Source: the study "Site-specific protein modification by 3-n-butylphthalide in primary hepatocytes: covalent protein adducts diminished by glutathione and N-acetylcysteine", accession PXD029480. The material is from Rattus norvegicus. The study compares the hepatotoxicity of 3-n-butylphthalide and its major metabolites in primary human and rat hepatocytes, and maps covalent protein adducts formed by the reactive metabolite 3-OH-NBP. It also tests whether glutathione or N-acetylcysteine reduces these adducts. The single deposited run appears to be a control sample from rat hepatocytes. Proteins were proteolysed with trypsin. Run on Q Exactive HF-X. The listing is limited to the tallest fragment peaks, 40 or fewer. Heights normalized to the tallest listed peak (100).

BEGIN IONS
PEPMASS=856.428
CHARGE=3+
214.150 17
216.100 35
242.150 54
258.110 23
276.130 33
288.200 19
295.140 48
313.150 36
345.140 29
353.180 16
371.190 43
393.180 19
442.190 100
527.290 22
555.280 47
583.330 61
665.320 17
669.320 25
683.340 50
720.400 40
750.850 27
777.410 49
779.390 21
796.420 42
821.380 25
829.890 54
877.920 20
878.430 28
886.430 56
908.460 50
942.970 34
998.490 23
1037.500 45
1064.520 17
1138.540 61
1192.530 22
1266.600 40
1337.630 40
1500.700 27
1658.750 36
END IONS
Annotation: 288.200 [y2] | 583.330 [y5] | 720.400 [y6] | 777.410 [y7] | 908.460 [y8] | 1037.500 [y9] | 1138.540 [y10] | 1266.600 [y11] | 1337.630 [y12] | 669.320 [y12²⁺] | 1500.700 [y13] | 750.850 [y13²⁺] | 1658.750 [y15] | 829.890 [y15²⁺] | 886.430 [y16²⁺] | 942.970 [y17²⁺] | 313.150 [b3] | 442.190 [b4] | 555.280 [b5] | 683.340 [b6] | 796.420 [b7] | 821.380 [y15-NH3²⁺] | 877.920 [y16-NH3²⁺] | 998.490 [y18-NH3²⁺] | 295.140 [b3-H2O] | 665.320 [b6-H2O] | 779.390 [b7-NH3] | 242.150 [internal LQ] | 258.110 [internal QE] | 345.140 [internal SQE] | 353.180 [internal QEL-H2O] | 371.190 [internal QEL]
Best hit: PSQELQIIGTYAQTEMGHGTHLR
Posterior probability: 0.99
Mods: none
Calculated monoisotopic mass: 2566.2598 Da
Matched intensity: 87%
From protein: Peroxisomal acyl-coenzyme A oxidase 1 (Acox1, P07872)
Position in protein: 126-148